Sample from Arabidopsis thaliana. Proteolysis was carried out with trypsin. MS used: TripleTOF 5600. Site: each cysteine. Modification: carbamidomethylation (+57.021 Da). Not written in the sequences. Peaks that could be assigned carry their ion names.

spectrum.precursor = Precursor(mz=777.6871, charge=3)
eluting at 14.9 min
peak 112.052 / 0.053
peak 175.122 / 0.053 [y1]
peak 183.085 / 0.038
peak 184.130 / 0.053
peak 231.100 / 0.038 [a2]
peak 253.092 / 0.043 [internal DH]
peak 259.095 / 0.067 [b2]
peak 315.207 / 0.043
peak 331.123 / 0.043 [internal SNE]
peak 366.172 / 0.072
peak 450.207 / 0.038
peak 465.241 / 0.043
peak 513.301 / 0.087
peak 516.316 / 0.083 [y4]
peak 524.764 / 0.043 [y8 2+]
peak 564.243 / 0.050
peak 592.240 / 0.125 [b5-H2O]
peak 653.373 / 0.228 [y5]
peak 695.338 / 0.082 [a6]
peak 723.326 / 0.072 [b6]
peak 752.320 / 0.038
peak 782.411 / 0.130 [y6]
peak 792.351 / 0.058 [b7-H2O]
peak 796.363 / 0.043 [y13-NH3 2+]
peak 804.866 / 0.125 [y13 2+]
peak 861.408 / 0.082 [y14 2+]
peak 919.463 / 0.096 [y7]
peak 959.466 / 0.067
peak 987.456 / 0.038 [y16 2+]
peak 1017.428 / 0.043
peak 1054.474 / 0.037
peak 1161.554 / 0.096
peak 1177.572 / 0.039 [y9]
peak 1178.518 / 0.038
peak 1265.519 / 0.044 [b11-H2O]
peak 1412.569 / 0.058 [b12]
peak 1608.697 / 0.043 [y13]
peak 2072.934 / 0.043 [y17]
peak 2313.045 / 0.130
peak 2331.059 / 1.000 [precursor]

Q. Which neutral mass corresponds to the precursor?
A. 2330.039 Da, calculated as (m/z − 1.00728) × 3.

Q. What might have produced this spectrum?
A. EEVDHISNETEEHEHVLER, 0.99

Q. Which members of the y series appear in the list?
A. y1, y4, y5, y6, y7, y8, y9, y13, y14, y16 and y17.

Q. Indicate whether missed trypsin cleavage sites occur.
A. It has none.

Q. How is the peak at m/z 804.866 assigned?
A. You are looking at y13 2+ at m/z 804.866, which corresponds to the last 13 residues (SNETEEHEHVLER), charge 2+.